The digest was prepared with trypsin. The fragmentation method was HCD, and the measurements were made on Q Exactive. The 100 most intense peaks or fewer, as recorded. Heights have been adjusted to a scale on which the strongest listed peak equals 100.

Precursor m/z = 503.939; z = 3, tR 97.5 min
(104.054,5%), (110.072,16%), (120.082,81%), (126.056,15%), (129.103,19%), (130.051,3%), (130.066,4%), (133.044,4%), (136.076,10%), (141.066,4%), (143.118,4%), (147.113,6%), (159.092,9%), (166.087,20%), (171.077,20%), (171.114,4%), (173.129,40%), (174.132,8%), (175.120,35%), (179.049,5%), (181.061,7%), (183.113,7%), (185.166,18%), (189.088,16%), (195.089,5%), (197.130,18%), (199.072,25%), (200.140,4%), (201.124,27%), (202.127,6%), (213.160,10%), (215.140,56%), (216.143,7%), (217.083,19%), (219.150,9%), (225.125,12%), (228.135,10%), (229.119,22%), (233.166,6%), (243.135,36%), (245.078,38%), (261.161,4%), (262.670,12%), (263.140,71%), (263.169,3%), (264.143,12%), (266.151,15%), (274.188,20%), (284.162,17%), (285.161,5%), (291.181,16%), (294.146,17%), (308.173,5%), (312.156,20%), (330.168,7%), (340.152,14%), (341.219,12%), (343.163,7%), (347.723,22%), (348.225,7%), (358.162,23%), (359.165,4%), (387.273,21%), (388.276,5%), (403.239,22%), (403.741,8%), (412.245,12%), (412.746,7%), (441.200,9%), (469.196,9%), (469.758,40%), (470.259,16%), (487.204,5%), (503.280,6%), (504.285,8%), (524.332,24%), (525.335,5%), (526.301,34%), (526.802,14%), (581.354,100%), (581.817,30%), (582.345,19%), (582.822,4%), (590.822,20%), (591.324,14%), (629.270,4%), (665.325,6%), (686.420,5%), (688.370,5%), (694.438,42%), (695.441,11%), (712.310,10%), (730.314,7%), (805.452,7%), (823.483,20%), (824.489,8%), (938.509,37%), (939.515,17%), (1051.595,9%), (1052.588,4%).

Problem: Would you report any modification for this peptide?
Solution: No, nothing to report.

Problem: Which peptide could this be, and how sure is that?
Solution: ESIELDELGHIVR
Confidence in the match: very strong, 99%

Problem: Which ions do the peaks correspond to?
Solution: 175.120 y1+ | 274.188 y2+ | 387.273 y3+ | 524.332 y4+ | 262.670 y4++ | 581.354 y5+ | 291.181 y5++ | 694.438 y6+ | 347.723 y6++ | 823.483 y7+ | 412.245 y7++ | 938.509 y8+ | 469.758 y8++ | 1051.595 y9+ | 526.301 y9++ | 590.822 y10++ | 217.083 b2+ | 330.168 b3+ | 403.239 y7-H2O++ | 581.817 y10-H2O++ | 199.072 b2-H2O+ | 312.156 b3-H2O+ | 441.200 b4-H2O+ | 189.088 a2+ | 143.118 int(LG-CO) | 171.114 int(LG) | 173.129 int(SI-CO) | 183.113 int(SI-H2O) | 185.166 int(IV-CO) | 195.089 int(GH) | 201.124 int(SI) | 213.160 int(IV) | 215.140 int(IE-CO) | 225.125 int(IE-H2O) | 229.119 int(LD) | 243.135 int(IE) | 245.078 int(DE) | 308.173 int(LGH) | 340.152 int(ELD-H2O) | 358.162 int(ELD) | 487.204 int(ELDE) | 110.072 H immonium | 174.132 int(SI-CO) isotope | 202.127 int(SI) isotope | 216.143 int(IE-CO) isotope | 263.169 y4++ isotope | 348.225 y6++ isotope | 359.165 int(ELD) isotope | 388.276 y3+ isotope | 403.741 y7-H2O++ isotope | 412.746 y7++ isotope | 470.259 y8++ isotope | 525.335 y4+ isotope | 526.802 y9++ isotope | 591.324 y10++ isotope | 695.441 y6+ isotope | 824.489 y7+ isotope | 939.515 y8+ isotope